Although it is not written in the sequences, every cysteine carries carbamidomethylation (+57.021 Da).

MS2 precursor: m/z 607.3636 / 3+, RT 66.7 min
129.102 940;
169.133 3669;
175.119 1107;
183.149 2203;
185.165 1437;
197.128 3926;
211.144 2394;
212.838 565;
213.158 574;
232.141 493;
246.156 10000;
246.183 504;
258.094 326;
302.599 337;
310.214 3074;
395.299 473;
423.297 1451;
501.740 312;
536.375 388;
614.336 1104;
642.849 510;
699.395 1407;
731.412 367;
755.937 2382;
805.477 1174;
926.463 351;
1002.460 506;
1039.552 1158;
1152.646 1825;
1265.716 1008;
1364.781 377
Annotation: 169.133: int PV-28, 175.119: y1, 183.149: a2, 185.165: int VI-28, 197.128: int PV, 211.144: b2, 213.158: int VI, 246.156: y2, 310.214: b3, 395.299: a4, 423.297: b4, 536.375: b5, 614.336: y5, 642.849: y11^2, 699.395: y12^2, 755.937: y13^2, 805.477: y14^2
Shortlist:
* LPVILLVNKTDRPDAR - 90%
Mods: none
Molecular formula: C81H142N24O23
Monoisotopic mass: 1819.0680 Da
Precursor mass error: +0.6 ppm
Bonds covered: 7 of 15
Observed mass: 1819.069 Da

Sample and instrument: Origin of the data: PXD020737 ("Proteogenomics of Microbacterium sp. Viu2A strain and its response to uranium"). The sample derives from Microbacterium sp. Conditions of this sample: strain: Viu2A. The digestion used trypsin. The instrument used was Q Exactive HF.